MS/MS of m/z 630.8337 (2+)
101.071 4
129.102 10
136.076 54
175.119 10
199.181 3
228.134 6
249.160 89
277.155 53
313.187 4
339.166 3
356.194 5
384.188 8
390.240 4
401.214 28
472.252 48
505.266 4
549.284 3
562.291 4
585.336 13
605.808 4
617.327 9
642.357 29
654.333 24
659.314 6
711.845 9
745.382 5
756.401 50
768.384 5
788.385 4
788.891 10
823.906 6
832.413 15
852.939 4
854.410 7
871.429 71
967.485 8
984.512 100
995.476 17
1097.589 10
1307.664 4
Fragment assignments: immonium Y (136.076) | y1 (175.119) | a2 (249.160) | b2 (277.155) | y3-NH3 (384.188) | b3 (390.240) | y3 (401.214) | y4 (472.252) | b4 (505.266) | y5 (585.336) | y6 (642.357) | y7 (756.401) | y8 (871.429) | y9-NH3 (967.485) | y9 (984.512) | y10 (1097.589)
Candidate sequences: {"YLLDNGIAPER": "99%"}
Mods: none
Matched intensity: 77%
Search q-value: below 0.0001
From protein: OmpA/MotB domain protein (Celly_0087, F0RFW2)
Position in protein: 598-608
Protein's organism: Cellulophaga lytica
Order not shown by the fragments: P9-E10
Probable co-eluting peptide: GGIQLDPSKYSQAELER, charge 3, m/z 630.99; its peaks: b3 (228.134) | b4 (356.194) | y5 (617.327) | y6 (745.382) | b8 (768.384) | y7 (832.413) | y8 (995.476) | y11 (1307.664)

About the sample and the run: Species listed for the study: Cellulophaga lytica and Pseudosulfitobacter pseudonitzschiae. Experimental condition: material: cells from agar colonies; medium: RMAR agar (1.2% agar). The peptides come from proteins digested with trypsin. Note that the data were acquired on Orbitrap Exploris 480 with HCD fragmentation.